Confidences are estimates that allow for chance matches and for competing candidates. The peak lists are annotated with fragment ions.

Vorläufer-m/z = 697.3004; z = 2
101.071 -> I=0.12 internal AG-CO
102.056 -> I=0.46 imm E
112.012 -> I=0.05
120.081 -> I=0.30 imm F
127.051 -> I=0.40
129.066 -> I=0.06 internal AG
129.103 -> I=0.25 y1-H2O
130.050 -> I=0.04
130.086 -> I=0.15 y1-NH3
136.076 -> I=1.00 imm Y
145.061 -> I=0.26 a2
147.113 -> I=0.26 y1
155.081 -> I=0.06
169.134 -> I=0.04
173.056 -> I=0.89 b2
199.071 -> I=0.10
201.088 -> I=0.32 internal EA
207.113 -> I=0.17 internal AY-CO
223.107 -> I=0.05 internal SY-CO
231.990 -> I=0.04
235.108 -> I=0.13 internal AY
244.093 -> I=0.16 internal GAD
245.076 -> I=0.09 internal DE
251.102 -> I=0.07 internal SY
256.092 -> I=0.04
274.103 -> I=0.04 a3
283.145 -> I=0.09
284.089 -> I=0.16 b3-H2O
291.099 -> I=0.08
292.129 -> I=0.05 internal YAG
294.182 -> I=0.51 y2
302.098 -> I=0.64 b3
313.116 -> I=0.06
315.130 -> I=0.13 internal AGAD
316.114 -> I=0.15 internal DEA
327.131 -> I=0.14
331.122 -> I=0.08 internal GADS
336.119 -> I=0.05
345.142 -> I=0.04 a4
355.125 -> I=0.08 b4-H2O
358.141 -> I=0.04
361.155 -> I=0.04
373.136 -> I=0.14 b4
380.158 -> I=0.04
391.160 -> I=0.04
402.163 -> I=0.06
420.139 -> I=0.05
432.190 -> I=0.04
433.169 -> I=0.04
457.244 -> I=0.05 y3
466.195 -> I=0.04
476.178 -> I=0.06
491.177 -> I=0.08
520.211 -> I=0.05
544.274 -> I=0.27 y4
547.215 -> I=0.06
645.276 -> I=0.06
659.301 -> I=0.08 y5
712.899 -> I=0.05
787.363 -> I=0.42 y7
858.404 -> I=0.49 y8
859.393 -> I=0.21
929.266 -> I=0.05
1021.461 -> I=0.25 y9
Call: GDEAYAGADSYFK
Probability correct: 0.99
Competing matches: none found
PTMs: none; Molecular formula: C62H84N14O23; Precursor error: +2.1 ppm; Cleavages seen: 10 of 12; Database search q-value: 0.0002; Observed mass: 1392.586 Da; Order not fixed by the main ion series: G1-D2, G7-A8

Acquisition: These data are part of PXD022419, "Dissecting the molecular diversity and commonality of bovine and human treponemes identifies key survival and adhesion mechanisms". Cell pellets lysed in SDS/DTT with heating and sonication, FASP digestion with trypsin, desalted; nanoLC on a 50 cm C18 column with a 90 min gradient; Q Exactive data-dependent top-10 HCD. Conditions of this sample: organism: Treponema pedis; material: cell pellet. Protein digestion was performed with trypsin. Measurements were performed with Q Exactive as the instrument.